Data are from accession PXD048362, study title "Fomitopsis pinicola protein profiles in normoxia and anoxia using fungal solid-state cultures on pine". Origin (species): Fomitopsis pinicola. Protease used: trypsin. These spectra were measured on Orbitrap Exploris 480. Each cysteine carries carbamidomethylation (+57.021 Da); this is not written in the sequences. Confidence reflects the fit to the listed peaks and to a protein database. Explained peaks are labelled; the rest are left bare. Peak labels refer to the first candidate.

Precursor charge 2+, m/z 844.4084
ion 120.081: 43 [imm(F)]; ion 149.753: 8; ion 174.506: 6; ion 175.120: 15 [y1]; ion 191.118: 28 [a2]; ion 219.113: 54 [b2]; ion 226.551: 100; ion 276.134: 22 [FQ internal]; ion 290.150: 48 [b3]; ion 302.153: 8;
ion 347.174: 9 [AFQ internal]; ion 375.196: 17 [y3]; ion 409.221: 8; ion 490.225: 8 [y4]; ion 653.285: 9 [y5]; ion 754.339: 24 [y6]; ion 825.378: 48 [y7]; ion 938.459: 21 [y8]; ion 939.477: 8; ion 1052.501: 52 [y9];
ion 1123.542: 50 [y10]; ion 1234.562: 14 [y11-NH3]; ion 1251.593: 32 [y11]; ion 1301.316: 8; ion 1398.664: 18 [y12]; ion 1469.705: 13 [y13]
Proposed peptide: FAAFQANLATYDEAR [99%]
Molecular formula: C76H110N20O24
Bonds covered: 12 of 14
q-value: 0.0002
Measured neutral mass: 1686.802 Da
Order taken from the database: F1-A2, E13-A14